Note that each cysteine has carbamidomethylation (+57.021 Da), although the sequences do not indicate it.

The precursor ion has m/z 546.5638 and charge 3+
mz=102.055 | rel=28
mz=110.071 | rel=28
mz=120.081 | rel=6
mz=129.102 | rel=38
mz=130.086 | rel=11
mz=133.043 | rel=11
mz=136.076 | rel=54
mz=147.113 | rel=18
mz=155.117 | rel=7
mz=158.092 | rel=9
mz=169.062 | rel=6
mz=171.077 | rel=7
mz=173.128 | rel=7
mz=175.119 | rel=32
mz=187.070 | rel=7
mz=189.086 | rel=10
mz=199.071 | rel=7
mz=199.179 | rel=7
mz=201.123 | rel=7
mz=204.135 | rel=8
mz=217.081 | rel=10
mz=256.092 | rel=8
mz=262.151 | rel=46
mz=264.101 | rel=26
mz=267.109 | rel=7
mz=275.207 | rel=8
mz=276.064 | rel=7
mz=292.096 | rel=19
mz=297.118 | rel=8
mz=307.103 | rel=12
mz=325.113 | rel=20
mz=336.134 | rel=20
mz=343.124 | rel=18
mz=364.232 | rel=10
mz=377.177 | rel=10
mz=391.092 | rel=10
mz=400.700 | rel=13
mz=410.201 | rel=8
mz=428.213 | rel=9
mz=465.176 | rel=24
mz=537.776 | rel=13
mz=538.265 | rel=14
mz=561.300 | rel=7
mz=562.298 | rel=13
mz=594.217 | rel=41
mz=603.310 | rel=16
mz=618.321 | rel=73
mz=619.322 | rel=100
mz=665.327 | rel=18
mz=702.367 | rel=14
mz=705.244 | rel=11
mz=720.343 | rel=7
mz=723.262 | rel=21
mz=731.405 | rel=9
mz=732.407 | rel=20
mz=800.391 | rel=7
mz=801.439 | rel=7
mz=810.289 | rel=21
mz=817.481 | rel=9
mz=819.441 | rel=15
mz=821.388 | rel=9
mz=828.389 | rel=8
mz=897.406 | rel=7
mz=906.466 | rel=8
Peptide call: no reliable match
Precursor neutral mass: 1636.670 Da

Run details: Sample from Mus musculus. Peptides were produced with trypsin as the protease.